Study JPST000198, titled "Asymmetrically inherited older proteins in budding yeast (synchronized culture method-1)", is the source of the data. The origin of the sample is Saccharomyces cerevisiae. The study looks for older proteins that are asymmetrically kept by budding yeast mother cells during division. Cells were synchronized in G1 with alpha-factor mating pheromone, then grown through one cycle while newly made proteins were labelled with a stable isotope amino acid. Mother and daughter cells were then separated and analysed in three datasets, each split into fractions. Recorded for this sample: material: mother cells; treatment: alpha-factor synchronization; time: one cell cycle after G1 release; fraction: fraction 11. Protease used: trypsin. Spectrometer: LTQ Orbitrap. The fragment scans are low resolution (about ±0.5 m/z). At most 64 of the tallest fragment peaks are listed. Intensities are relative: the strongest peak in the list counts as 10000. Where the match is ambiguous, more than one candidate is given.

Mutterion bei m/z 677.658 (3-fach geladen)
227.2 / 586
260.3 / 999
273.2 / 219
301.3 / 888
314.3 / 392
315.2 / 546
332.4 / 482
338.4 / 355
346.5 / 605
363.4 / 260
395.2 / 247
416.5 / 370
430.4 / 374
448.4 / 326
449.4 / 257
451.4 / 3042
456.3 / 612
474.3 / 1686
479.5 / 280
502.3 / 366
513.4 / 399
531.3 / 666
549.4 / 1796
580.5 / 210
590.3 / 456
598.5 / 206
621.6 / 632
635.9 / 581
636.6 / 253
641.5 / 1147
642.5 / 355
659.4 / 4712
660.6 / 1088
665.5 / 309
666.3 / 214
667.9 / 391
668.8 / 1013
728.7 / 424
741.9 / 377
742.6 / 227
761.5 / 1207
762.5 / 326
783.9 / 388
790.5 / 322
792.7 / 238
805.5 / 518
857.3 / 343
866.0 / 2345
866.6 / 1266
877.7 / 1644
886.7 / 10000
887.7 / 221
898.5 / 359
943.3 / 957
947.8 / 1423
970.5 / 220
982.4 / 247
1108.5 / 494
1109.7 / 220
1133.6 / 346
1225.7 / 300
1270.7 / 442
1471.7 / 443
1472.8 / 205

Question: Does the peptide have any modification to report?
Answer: Nope.

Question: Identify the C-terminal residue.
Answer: Residue: lysine (K).

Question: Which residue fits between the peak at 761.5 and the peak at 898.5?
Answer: The observed gap, 137.0, agrees with the residue mass of histidine (H), 137.1.

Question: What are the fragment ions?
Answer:
y2 +IK: 260.3
y5 +SSD: 549.4
y7 +PD: 761.5
y8 +H: 898.5
y12++: 621.6
y14++ +TL: 728.7
y15++ +Q: 792.7
y16++ +F: 866.0
y17++ +Y: 947.8
b2 +HY: 301.3
b3 +F: 448.4
b6 +QTL: 790.5
b10: 1133.6
b11 +H: 1270.7
b11++: 635.9
b13++ +PD: 741.9
b16++ +SSD: 886.7
b17++ +I: 943.3
y5-H2O: 531.3
y13-H2O++: 668.8
b5-H2O: 659.4
b16-H2O++: 877.7
a2: 273.2
b5-H2O isotope: 660.6
y7 isotope: 762.5

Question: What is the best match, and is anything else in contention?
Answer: HYFQTLGQSAHPDSSDIK
ID confidence: near certain, 99%
Other candidates: none in contention

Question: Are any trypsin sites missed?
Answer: Count: 0.